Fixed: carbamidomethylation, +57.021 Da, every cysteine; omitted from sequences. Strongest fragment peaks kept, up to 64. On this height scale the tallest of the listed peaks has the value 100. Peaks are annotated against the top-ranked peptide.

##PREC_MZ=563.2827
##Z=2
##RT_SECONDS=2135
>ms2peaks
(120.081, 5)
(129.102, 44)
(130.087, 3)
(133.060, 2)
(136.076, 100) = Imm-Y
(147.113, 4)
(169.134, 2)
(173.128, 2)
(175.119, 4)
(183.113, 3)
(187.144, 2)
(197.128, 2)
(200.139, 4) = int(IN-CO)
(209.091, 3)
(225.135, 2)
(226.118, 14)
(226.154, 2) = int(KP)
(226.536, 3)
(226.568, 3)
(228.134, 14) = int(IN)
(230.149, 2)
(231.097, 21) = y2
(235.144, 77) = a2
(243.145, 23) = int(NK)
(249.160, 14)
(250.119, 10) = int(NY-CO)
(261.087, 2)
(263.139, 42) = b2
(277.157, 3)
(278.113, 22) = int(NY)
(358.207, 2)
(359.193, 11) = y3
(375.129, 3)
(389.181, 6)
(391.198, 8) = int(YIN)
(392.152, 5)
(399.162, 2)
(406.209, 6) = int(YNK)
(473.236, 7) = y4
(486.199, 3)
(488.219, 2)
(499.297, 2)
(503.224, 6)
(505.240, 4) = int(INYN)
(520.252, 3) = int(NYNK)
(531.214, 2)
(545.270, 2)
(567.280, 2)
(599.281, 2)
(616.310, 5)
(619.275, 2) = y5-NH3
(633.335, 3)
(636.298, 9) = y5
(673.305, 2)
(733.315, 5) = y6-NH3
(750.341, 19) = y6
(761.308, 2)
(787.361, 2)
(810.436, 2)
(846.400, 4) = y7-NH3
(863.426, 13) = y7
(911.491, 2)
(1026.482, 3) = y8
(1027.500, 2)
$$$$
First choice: VYINYNKPD
Probability correct: 99%
Elemental formula: C52H76N12O16
Precursor mass error: +0.6 ppm
Matched intensity: 70%
Bonds covered: 7 of 8
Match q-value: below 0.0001
From protein: Carbamate kinase (Ferpe_2062, H9UF15)
Residues: 237-245

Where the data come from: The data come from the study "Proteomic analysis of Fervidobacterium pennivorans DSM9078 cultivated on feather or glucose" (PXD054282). Organism(s): Fervidobacterium pennivorans DSM 9078. Conditions of this sample: strain: DSM 9078; genome: CP003260. Proteins were cut into peptides with trypsin. The mass spectrometer used for acquisition was Orbitrap Exploris 480.